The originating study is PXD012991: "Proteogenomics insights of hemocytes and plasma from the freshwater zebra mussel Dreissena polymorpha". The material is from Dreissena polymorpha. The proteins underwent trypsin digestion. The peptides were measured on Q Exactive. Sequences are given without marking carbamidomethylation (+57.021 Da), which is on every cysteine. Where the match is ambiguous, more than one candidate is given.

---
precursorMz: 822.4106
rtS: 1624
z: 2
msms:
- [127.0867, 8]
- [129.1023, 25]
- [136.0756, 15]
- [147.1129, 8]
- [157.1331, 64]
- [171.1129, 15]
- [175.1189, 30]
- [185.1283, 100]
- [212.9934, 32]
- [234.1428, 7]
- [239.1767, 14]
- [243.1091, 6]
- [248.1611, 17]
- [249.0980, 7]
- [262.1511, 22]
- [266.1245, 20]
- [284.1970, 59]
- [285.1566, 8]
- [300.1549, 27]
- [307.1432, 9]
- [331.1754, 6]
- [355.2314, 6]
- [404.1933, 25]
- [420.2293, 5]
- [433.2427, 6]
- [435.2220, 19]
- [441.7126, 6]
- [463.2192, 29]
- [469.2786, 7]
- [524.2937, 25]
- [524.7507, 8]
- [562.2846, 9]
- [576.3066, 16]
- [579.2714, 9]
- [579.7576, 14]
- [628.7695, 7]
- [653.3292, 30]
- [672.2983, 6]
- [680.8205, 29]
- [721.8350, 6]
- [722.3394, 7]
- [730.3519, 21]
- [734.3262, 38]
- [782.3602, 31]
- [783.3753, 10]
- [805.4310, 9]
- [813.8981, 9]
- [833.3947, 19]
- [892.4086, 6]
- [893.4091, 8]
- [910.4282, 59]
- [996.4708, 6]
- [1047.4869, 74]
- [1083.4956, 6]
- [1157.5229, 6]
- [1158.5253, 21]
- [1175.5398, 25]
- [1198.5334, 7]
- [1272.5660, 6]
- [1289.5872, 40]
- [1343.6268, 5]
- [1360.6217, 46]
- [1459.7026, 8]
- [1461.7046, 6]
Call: AIVANQHQEEYVSR, 99%
Modifications: none
Elemental formula: C70H110N22O24
Monoisotopic mass: 1642.8063 Da
Share of listed intensity explained: 66%
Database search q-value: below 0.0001
Source protein: Uncharacterized protein (DPMN_123942, A0A9D4JS11)
Protein positions: 1166-1179
Protein's organism: Dreissena polymorpha
Precursor neutral mass: 1642.807 Da
Ion assignments: 136.0756 = immonium Y, 157.1331 = a2, 171.1129 = VA internal, 175.1189 = y1, 185.1283 = b2, 243.1091 = NQ internal, 262.1511 = y2, 266.1245 = QH internal, 284.1970 = b3, 285.1566 = VAN internal, 355.2314 = b4, 469.2786 = b5, 579.2714 = y9-H2O++, 579.7576 = y9-NH3++, 653.3292 = y5, 672.2983 = y11-NH3++, 680.8205 = y11++, 721.8350 = y12-NH3++, 722.3394 = y12-NH3++ iso1, 730.3519 = y12++, 782.3602 = y6, 813.8981 = p-NH3++, 892.4086 = y7-H2O, 893.4091 = y7-NH3, 910.4282 = y7, 1047.4869 = y8, 1157.5229 = y9-H2O, 1158.5253 = y9-NH3, 1175.5398 = y9, 1272.5660 = y10-NH3, 1289.5872 = y10, 1360.6217 = y11, 1459.7026 = y12